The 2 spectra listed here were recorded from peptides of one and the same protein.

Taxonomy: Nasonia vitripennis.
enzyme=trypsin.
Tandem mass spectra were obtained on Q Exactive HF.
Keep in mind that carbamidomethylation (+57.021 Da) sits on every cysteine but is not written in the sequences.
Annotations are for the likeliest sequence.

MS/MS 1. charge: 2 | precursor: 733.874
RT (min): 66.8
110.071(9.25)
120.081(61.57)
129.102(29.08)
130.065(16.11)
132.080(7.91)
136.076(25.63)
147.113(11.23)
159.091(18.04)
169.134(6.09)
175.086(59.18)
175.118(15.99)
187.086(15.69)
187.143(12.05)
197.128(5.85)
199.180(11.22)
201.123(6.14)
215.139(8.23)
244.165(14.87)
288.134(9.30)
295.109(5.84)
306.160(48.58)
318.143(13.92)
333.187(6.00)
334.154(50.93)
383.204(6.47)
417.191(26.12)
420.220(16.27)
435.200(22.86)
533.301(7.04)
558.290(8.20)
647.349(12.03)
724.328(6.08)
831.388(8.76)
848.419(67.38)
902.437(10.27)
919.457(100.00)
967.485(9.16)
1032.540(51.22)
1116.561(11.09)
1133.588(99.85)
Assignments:
  175.118 y1
  333.187 y3
  420.220 y4
  533.301 y5
  647.349 y6
  848.419 y8
  919.457 y9
  1032.540 y10
  1133.588 y11
  334.154 b2
  435.200 b3
  831.388 y8-NH3
  902.437 y9-NH3
  558.290 y11-H2O++
  417.191 b3-H2O
  306.160 a2
  187.143 internal TL-CO
  197.128 internal TL-H2O
  201.123 internal LS
  215.139 internal TL
  288.134 internal WT
  120.081 imm(F)
  159.091 imm(W)
Peptide: FWTLANSNLSSAR, confident

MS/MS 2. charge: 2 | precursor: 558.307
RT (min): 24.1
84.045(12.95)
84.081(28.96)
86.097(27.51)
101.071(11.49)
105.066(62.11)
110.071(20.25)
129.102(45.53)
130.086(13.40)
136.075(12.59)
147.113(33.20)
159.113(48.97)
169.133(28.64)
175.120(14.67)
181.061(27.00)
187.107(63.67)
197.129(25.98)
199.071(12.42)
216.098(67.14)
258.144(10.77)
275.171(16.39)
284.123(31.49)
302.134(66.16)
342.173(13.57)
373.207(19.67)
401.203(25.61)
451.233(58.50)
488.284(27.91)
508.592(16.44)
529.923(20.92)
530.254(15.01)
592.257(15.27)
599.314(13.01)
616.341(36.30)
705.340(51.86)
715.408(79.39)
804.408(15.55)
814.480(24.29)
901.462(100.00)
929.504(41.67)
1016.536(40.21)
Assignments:
  147.113 y1
  275.171 y2
  488.284 y4
  616.341 y5
  715.408 y6
  814.480 y7
  929.504 y8
  1016.536 y9
  187.107 b2
  302.134 b3
  401.203 b4
  129.102 y1-H2O
  130.086 y1-NH3
  258.144 y2-NH3
  599.314 y5-NH3
  284.123 b3-H2O
  159.113 a2
  373.207 a4
  84.045 imm(Q-NH3)
  84.081 imm(K-NH3)
  101.071 imm(Q)
Peptide: VSDVVQNVQK, confident
Probable co-eluting peptide: SQPVLDDASGK (2+, m/z 558.78): b2 216.098, y6 592.257, y7 705.340, y8 804.408, y9 901.462

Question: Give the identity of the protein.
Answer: Serpin domain-containing protein (A0A7M7QHV4).